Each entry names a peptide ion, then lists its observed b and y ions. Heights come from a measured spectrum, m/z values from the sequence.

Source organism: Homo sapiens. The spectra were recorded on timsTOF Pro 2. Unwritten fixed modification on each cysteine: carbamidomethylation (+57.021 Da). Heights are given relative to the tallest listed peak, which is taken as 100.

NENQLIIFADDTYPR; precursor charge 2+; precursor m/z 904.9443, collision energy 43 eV
#1 244.093 <56> <b2+>
#2 272.172 <30> <y2+>
#3 358.136 <53> <b3+>
#4 435.235 <24> <y3+>
#5 486.194 <38> <b4+>
#6 536.283 <20> <y4+>
#7 599.278 <100> <b5+>
#8 651.310 <7> <y5+>
#9 712.362 <92> <b6+>
#10 766.337 <50> <y6+>
#11 825.446 <50> <b7+>
#12 837.374 <14> <y7+>
#13 972.515 <19> <b8+>
#14 984.442 <86> <y8+>
#15 1043.552 <4> <b9+>
#16 1097.526 <77> <y9+>
#17 1158.579 <12> <b10+>
#18 1210.610 <20> <y10+>
#19 1323.694 <21> <y11+>
#20 1451.753 <12> <y12+>
#21 1565.796 <13> <y13+>

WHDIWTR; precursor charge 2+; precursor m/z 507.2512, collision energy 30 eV
#1 324.146 <96> <b2+>
#2 439.172 <80> <b3+>
#3 462.246 <100> <y3+>
#4 552.257 <20> <b4+>
#5 575.330 <44> <y4+>
#6 690.357 <100> <y5+>
#7 827.416 <43> <y6+>

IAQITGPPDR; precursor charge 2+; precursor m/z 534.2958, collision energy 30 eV
#1 484.251 <100> <y4+>
#2 541.273 <78> <y5+>
#3 642.321 <79> <y6+>
#4 755.405 <65> <y7+>
#5 883.463 <54> <y8+>
#6 954.500 <9> <y9+>

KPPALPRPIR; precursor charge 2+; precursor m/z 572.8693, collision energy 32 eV
#1 638.410 <57> <y5+>
#2 760.483 <100> <b7+>
#3 822.531 <99> <y7+>
#4 919.584 <75> <y8+>
#5 970.620 <41> <b9+>

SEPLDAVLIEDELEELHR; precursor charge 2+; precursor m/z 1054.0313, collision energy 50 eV
#1 425.262 <100> <y3+>
#2 613.283 <90> <b6+>
#3 683.347 <24> <y5+>
#4 796.431 <74> <y6+>
#5 825.435 <74> <b8+>
#6 925.474 <57> <y7+>
#7 938.519 <80> <b9+>
#8 1040.501 <9> <y8+>
#9 1169.543 <75> <y9+>
#10 1311.631 <49> <b12+>
#11 1395.711 <44> <y11+>
#12 1494.780 <39> <y12+>

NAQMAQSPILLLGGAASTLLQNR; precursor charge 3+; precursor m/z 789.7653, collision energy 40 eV
#1 289.162 <32> <y2+>
#2 314.146 <40> <b3+>
#3 417.220 <51> <y3+>
#4 445.186 <53> <b4+>
#5 516.224 <16> <b5+>
#6 530.305 <100> <y4+>
#7 544.296 <26> <y11++>
#8 600.838 <28> <y12++>
#9 643.389 <42> <y5+>
#10 644.282 <34> <b6+>
#11 657.380 <20> <y13++>
#12 713.922 <22> <y14++>
#13 731.314 <45> <b7+>
#14 744.436 <18> <y6+>
#15 828.367 <25> <b8+>
#16 831.468 <60> <y7+>
#17 862.507 <23> <y17++>
#18 902.505 <55> <y8+>
#19 941.451 <60> <b9+>
#20 973.543 <12> <y9+>
#21 1030.564 <57> <y10+>
#22 1054.535 <27> <b10+>
#23 1087.585 <97> <y11+>
#24 1167.619 <9> <b11+>
#25 1200.670 <14> <y12+>
#26 1280.703 <6> <b12+>
#27 1313.754 <12> <y13+>
#28 1337.725 <20> <b13+>
#29 1426.838 <11> <y14+>

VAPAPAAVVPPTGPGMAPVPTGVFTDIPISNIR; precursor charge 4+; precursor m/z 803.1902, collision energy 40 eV
#1 489.278 <52> <y4+>
#2 578.330 <47> <b7+>
#3 602.362 <92> <y5+>
#4 677.398 <50> <b8+>
#5 699.415 <100> <y6+>
#6 765.420 <95> <y14++>
#7 776.466 <66> <b9+>
#8 812.499 <31> <y7+>
#9 1041.556 <66> <y20++>
#10 1175.642 <44> <y10+>

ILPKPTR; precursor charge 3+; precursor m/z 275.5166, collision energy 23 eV
#1 251.161 <24> <y4++>
#2 276.167 <16> <y2+>
#3 299.687 <26> <y5++>
#4 356.229 <19> <y6++>
#5 373.219 <100> <y3+>
#6 501.314 <64> <y4+>
#7 598.367 <65> <y5+>

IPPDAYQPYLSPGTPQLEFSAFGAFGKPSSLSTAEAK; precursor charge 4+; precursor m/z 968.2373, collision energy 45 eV
#1 347.193 <28> <y3+>
#2 418.230 <18> <y4+>
#3 423.224 <14> <b4+>
#4 657.324 <21> <b6+>
#5 661.851 <37> <y13++>
#6 697.370 <53> <y14++>
#7 725.880 <39> <y15++>
#8 785.383 <100> <b7+>
#9 806.425 <25> <y8+>
#10 834.933 <48> <y17++>
#11 893.457 <28> <y9+>
#12 951.983 <40> <y19++>
#13 990.510 <17> <y10+>
#14 1016.505 <35> <y20++>
#15 1045.499 <46> <b9+>
#16 1073.047 <23> <y21++>
#17 1118.605 <20> <y11+>
#18 1137.076 <18> <y22++>
#19 1158.583 <15> <b10+>
#20 1175.627 <15> <y12+>
#21 1185.602 <43> <y23++>
#22 1236.126 <27> <y24++>
#23 1245.615 <22> <b11+>
#24 1313.163 <31> <y26++>
#25 1322.695 <9> <y13+>
#26 1356.679 <12> <y27++>
#27 1393.732 <14> <y14+>

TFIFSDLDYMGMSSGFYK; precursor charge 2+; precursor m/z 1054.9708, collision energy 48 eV
#1 249.123 <64> <b2+>
#2 310.176 <26> <y2+>
#3 362.207 <39> <b3+>
#4 457.245 <100> <y3+>
#5 509.276 <38> <b4+>
#6 514.266 <31> <y4+>
#7 601.298 <8> <y5+>
#8 688.330 <92> <y6+>
#9 711.335 <95> <b6+>
#10 819.371 <72> <y7+>
#11 824.419 <24> <b7+>
#12 876.392 <59> <y8+>
#13 939.446 <30> <b8+>
#14 1007.432 <46> <y9+>
#15 1102.509 <59> <b9+>
#16 1170.496 <27> <y10+>
#17 1285.523 <46> <y11+>
#18 1513.634 <49> <y13+>
#19 1600.666 <28> <y14+>

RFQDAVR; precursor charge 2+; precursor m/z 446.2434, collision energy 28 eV
#1 345.224 <88> <y3+>
#2 460.251 <57> <y4+>
#3 547.262 <100> <b4+>
#4 588.310 <11> <y5+>
#5 618.299 <61> <b5+>
#6 717.368 <76> <b6+>
#7 735.378 <86> <y6+>